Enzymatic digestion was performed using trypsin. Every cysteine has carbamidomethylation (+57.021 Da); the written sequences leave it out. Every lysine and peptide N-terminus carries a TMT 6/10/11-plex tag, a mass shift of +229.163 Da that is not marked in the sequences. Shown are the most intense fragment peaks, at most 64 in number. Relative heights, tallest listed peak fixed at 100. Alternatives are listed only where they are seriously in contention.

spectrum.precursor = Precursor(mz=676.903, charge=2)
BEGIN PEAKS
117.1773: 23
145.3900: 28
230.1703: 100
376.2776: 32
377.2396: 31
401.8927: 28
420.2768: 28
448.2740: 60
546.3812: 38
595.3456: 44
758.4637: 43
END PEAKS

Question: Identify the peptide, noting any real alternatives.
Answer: {"FAFPDAVK": "99%"}

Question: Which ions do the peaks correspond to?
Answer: 376.2776: y1+ +K | 546.3812: y3+ +AV | 758.4637: y5+ +PD | 377.2396: b1+ +F | 448.2740: b2+ +A | 595.3456: b3+ +F | 420.2768: a2+ | 230.1703: whole tag

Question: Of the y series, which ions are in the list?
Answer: y1, y3 and y5.

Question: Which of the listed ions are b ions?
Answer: b1, b2 and b3.

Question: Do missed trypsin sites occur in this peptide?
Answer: It has none.

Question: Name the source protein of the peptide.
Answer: Mitogen-activated protein kinase kinase kinase 6 (MAP3K6, O95382), residues 1081 to 1088.